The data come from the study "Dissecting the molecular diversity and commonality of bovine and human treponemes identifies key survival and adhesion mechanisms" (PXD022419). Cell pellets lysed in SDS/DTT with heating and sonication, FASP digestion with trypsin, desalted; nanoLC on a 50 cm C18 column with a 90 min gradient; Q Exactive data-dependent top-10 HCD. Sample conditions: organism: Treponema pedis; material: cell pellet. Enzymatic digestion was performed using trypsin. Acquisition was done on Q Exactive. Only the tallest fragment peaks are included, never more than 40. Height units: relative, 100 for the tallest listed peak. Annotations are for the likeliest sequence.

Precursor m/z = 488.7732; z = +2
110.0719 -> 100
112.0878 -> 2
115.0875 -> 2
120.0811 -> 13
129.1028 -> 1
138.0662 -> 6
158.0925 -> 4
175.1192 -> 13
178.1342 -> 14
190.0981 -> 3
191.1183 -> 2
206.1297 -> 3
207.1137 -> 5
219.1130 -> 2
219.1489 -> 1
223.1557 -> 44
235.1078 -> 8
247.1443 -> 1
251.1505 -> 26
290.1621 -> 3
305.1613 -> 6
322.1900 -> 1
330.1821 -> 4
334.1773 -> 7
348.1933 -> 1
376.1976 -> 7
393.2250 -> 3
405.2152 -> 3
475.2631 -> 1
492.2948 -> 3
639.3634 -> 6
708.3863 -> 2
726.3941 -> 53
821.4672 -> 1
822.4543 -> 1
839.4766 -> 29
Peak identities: imm(H) = 110.0719 | imm(R-NH3) = 112.0878 | imm(F) = 120.0811 | y1-NH3 = 158.0925 | y1 = 175.1192 | internal AF-CO = 191.1183 | internal SF-CO = 207.1137 | internal AF = 219.1130 | internal FV-CO = 219.1489 | a2 = 223.1557 | internal SF = 235.1078 | internal FV = 247.1443 | b2 = 251.1505 | y2-NH3 = 305.1613 | y2 = 322.1900 | internal LSF-H2O = 330.1821 | internal SFV = 334.1773 | internal LSF = 348.1933 | y3-NH3 = 376.1976 | y3 = 393.2250 | internal SFVA = 405.2152 | y4-NH3 = 475.2631 | y4 = 492.2948 | y5 = 639.3634 | y6-H2O = 708.3863 | y6 = 726.3941 | y7-H2O = 821.4672 | y7-NH3 = 822.4543 | y7 = 839.4766
Possible identities:
#1 HLSFVAFR, 0.99
Chemical formula: C47H69N13O10
Monoisotopic mass: 975.5290 Da
Error: +2.9 ppm
Backbone bonds with an ion: 7 of 7
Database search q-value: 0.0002
Observed mass: 975.532 Da
Order not fixed by the main ion series: none